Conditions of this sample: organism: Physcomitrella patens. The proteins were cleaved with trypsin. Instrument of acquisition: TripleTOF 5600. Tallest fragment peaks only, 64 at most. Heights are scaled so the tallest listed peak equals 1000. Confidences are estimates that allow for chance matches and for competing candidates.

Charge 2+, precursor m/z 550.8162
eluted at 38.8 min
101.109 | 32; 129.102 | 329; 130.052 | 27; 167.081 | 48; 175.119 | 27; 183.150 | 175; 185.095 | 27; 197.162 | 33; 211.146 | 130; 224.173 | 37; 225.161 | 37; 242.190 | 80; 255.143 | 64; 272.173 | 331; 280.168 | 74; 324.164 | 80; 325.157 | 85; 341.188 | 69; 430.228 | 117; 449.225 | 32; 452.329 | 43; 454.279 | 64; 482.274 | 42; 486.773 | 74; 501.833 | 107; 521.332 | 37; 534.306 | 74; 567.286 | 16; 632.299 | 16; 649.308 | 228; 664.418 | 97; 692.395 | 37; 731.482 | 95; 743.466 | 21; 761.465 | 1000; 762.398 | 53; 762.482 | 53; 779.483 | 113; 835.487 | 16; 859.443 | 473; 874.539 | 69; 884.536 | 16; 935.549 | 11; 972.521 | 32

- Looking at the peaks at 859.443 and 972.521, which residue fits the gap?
  The two peaks differ by 113.078; this matches leucine or isoleucine (L/I), residue mass 113.084.

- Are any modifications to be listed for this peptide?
  Modified: yes (phosphorylation on S7).

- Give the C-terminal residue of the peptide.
  The residue is arginine (R).

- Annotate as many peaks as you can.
  y1 +R at 175.119; y2 +P at 272.173; y5 +PLS[Phospho] at 649.308; y5 2+ at 325.157; y6 +L at 762.398; y7 +P at 859.443; y7 2+ at 430.228; y8 +L at 972.521; y8 2+ at 486.773; b2 +KL at 242.190; b4 +PL at 452.329; y2-NH3 at 255.143; y3-H3PO4 at 341.188; y4-H3PO4 at 454.279; y6-H3PO4 at 664.418; y7-H3PO4 at 761.465; y8-H3PO4 at 874.539; b2-H2O at 224.173; b2-NH3 at 225.161; b7-H3PO4 at 731.482; a1 at 101.109; prec-H3PO4 2+ at 501.833; int(LP-CO) at 183.150; int(LP) at 211.146

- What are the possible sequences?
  {"KLPLPLS[Phospho]PR": "99%"}

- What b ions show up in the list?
  b2 and b4.

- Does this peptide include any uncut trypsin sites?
  Uncut after K1; total 1.